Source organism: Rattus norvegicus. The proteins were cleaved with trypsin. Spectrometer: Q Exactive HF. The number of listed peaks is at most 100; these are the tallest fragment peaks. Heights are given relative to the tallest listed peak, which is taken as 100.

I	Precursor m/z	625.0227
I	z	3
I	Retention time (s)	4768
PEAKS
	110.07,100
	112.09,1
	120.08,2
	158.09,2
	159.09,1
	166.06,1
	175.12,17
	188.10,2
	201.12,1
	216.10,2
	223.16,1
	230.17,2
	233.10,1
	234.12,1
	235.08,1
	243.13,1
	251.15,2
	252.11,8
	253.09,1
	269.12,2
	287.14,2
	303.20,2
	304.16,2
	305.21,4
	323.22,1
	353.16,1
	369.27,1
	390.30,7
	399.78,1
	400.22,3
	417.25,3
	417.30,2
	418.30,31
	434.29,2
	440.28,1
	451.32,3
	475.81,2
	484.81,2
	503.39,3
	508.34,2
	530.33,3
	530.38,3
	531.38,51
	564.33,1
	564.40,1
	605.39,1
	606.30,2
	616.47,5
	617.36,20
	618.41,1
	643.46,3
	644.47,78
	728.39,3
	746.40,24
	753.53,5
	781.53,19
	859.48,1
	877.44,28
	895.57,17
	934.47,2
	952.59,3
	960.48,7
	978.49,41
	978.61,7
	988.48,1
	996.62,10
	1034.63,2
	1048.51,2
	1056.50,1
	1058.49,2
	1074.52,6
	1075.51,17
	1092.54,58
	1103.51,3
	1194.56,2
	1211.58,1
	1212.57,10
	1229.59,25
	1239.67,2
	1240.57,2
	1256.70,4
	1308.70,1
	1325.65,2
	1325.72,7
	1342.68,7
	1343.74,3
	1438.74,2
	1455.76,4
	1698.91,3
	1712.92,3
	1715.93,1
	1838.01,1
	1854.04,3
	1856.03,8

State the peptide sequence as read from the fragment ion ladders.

For precursor m/z 625.0227 and charge 3+: neutral mass 1872.046 Da.

y-ion series, C-terminus onward, starting at 19.018 (water plus a proton):
y1 175.12: +156.10 = R
y2 304.16: +129.04 = E
y3 417.25: +113.09 = L/I
y4 530.33: +113.08 = L/I
y5 617.36: +87.03 = S
y6 746.40: +129.04 = E
y7 877.44: +131.04 = M
y8 978.49: +101.05 = T
y9 1092.54: +114.05 = N
y10 1229.59: +137.05 = H
y11 1342.68: +113.09 = L/I
y12 1455.76: +113.08 = L/I
Last y ion to MH+: 417.29 = L/I with the terminal +304.21

b series, read from the N-terminus, starting from a proton (1.007):
b1 418.30: +417.29 = L/I with the terminal +304.21
b2 531.38: +113.08 = L/I
b3 644.47: +113.09 = L/I
b4 781.53: +137.06 = H
b5 895.57: +114.04 = N
b6 996.62: +101.05 = T
b8 1256.70: +260.08 = possibly E + M (order not shown)
b9 1343.74: +87.04 = S

Match: (tmtpro)-IILHNTMESLLER, calculated mass 1872.046 Da. These steps cannot tell L from I.

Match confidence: 99%
Assignments: imm H 110.07, imm R-NH3 112.09, y(1)-NH3 158.09, y(1) 175.12, internal-NT-CO 188.10, internal-SL 201.12, internal-NT 216.10, internal-LH-CO 223.16, internal-TM 233.10, internal-LE 243.13, internal-LH 251.15, internal-HN 252.11, y(2)-NH3 287.14, y(2) 304.16, cleaved tag 305.21, internal-HNT 353.16, a(1) 390.30, y(3)-NH3 400.22, y(3) 417.25, b(1) 418.30, a(2) 503.39, y(4) 530.33, b(2) 531.38, b(7)++ 564.33, y(10)-H2O++ 606.30, a(3) 616.47, y(5) 617.36, b(3) 644.47, y(6) 746.40, a(4) 753.53, b(4) 781.53, y(7) 877.44, b(5) 895.57, y(8)-H2O 960.48, y(8) 978.49, b(6)-H2O 978.61, b(6) 996.62, y(9)-H2O 1074.52, y(9)-NH3 1075.51, y(9) 1092.54, y(10)-H2O 1211.58, y(10)-NH3 1212.57, y(10) 1229.59, b(8)-NH3 1239.67, b(8) 1256.70, y(11)-NH3 1325.65, b(9)-H2O 1325.72, y(11) 1342.68, b(9) 1343.74, y(12)-NH3 1438.74, y(12) 1455.76